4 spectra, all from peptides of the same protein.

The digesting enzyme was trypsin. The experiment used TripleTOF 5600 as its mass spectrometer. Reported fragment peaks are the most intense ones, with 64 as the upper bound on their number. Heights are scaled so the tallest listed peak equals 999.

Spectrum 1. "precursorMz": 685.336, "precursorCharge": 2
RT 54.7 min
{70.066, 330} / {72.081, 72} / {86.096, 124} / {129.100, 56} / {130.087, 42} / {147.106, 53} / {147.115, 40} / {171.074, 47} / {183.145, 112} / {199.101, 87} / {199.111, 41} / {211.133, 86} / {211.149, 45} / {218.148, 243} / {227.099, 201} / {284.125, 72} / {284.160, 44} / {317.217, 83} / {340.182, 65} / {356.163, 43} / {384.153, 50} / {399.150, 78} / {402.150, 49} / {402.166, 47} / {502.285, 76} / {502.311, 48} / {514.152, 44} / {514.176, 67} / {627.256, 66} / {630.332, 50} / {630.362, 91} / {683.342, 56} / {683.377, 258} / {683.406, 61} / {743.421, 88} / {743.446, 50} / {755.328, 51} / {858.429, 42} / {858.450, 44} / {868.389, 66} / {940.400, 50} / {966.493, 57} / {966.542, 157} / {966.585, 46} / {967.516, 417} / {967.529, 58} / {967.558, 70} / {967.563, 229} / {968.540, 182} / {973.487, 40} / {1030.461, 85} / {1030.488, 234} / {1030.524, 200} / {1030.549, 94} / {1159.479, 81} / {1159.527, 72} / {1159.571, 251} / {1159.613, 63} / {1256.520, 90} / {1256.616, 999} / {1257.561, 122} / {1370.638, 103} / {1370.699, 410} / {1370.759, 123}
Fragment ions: 147.115 -> y(1) +K, 218.148 -> y(2) +A, 317.217 -> y(3) +V, 502.311 -> y(5) +NA, 630.362 -> y(6) +Q, 743.446 -> y(7) +L, 858.450 -> y(8) +D, 973.487 -> y(9) +D, 1030.524 -> y(10) +G, 1159.571 -> y(11) +E, 1256.616 -> y(12) +P, 211.149 -> b(2) +LP, 340.182 -> b(3) +E, 627.256 -> b(6) +GDD, 868.389 -> b(8) +LQ, 129.100 -> y(1)-H2O, 130.087 -> y(1)-NH3, 183.145 -> a(2), 199.111 -> PE-CO internal, 227.099 -> PE internal, 284.125 -> PEG internal, 399.150 -> PEGD internal, 514.176 -> PEGDD internal, 70.066 -> P immonium, 72.081 -> V immonium, 86.096 -> L/I immonium
Suggested sequence: LPEGDDLQNAVAK
Confidence in the match: 99%

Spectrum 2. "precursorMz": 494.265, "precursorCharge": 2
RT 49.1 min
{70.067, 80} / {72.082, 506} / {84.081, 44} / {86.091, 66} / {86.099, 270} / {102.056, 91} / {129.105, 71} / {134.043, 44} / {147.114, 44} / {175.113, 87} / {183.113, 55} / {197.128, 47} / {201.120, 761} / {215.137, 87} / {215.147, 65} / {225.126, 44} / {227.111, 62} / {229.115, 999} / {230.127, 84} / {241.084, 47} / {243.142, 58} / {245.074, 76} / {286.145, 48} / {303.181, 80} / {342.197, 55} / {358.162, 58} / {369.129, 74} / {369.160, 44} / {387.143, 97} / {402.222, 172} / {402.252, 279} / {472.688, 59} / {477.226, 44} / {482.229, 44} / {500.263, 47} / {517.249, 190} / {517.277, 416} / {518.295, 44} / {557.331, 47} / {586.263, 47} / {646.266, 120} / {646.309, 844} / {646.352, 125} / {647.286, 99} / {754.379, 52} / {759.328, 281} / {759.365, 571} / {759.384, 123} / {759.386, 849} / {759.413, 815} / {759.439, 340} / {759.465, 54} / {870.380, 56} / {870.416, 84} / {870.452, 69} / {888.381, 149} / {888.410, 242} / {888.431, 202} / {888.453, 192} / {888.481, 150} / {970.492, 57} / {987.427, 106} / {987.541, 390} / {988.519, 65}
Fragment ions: 175.113 -> y(1) +R, 303.181 -> y(2) +Q, 517.277 -> y(4) +DV, 646.309 -> y(5) +E, 759.386 -> y(6) +I, 888.431 -> y(7) +E, 229.115 -> b(2) +VE, 342.197 -> b(3) +I, 586.263 -> b(5) +ED, 286.145 -> y(2)-NH3, 870.416 -> y(7)-H2O, 201.120 -> a(2), 245.074 -> ED internal, 358.162 -> IED internal, 72.082 -> V immonium, 86.099 -> L/I immonium, 102.056 -> E immonium
Suggested sequence: VEIEDVQR
Confidence in the match: 99%

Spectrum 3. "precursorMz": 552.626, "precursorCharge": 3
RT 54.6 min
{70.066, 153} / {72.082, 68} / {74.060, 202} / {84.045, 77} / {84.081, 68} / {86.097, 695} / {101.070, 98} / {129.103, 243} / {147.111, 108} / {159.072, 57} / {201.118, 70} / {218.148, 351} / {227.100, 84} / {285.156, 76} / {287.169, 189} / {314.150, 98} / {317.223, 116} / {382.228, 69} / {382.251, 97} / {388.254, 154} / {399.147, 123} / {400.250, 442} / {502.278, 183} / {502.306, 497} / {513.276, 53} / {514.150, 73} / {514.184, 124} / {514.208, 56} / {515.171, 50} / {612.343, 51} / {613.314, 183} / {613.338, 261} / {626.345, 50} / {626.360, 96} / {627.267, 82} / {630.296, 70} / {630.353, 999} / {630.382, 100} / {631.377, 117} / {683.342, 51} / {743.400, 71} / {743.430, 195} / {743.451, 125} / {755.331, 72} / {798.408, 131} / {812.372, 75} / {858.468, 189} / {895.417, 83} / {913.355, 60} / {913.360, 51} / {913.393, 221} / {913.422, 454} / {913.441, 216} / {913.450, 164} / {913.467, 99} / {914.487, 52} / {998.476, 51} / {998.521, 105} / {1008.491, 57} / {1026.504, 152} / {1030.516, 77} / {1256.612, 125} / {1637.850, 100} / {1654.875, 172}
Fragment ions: 147.111 -> y(1) +K, 74.060 -> y(1)²⁺, 218.148 -> y(2) +A, 317.223 -> y(3) +V, 388.254 -> y(4) +A, 502.306 -> y(5) +N, 630.353 -> y(6) +Q, 743.451 -> y(7) +L, 858.468 -> y(8) +D, 1030.516 -> y(10) +GD, 1256.612 -> y(12) +PE, 159.072 -> b(2) +TG, 287.169 -> b(3) +K, 400.250 -> b(4) +L, 626.345 -> b(6) +PE, 798.408 -> b(8) +GD, 913.422 -> b(9) +D, 1026.504 -> b(10) +L, 129.103 -> y(1)-H2O, 201.118 -> y(2)-NH3, 613.338 -> y(6)-NH3, 382.251 -> b(4)-H2O, 895.417 -> b(9)-H2O, 1008.491 -> b(10)-H2O, 998.521 -> a(10), 227.100 -> PE internal, 285.156 -> NAV internal, 314.150 -> QNA internal, 399.147 -> PEGD internal, 627.267 -> PEGDDL internal, 70.066 -> P immonium, 72.082 -> V immonium, 84.045 -> E-H2O immonium, 84.081 -> K-NH3 immonium, 86.097 -> L/I immonium, 101.070 -> Q immonium
Suggested sequence: TGKLPEGDDLQNAVAK
Confidence in the match: 99%

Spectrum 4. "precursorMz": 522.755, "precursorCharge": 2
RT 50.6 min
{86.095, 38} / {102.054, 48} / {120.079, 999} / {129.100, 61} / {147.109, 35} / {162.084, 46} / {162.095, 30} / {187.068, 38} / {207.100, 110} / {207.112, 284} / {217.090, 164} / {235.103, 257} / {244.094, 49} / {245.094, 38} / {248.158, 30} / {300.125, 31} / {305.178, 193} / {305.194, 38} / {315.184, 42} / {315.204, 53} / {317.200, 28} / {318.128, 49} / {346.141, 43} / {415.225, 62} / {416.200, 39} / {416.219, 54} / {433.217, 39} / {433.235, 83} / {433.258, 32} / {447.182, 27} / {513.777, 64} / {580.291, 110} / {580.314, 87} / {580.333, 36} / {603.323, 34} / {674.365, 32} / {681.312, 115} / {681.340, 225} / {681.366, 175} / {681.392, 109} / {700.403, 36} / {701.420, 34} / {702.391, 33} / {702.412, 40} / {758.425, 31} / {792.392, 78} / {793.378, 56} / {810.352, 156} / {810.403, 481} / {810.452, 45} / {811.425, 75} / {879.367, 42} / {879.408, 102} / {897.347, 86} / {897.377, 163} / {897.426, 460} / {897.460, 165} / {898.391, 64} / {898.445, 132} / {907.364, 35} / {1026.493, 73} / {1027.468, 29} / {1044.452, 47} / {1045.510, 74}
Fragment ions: 147.109 -> y(1) +K, 248.158 -> y(2) +T, 305.178 -> y(3) +G, 433.235 -> y(4) +Q, 580.314 -> y(5) +F, 681.366 -> y(6) +T, 810.403 -> y(7) +E, 897.426 -> y(8) +S, 235.103 -> b(2) +FS, 898.391 -> b(8), 129.100 -> y(1)-H2O, 415.225 -> y(4)-H2O, 416.219 -> y(4)-NH3, 792.392 -> y(7)-H2O, 793.378 -> y(7)-NH3, 879.408 -> y(8)-H2O, 217.090 -> b(2)-H2O, 346.141 -> b(3)-H2O, 447.182 -> b(4)-H2O, 207.112 -> a(2), 318.128 -> SET internal, 102.054 -> E immonium, 120.079 -> F immonium
Suggested sequence: FSETFQGTK
Confidence in the match: 99%

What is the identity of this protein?
ATP synthase subunit alpha (atpA, A5VIQ9, Limosilactobacillus reuteri).

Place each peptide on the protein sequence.
VEIEDVQR (448-455), TGKLPEGDDLQNAVAK (478-493), LPEGDDLQNAVAK (481-493), FSETFQGTK (494-502).

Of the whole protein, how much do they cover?
33 of 509 residues, which is 6%.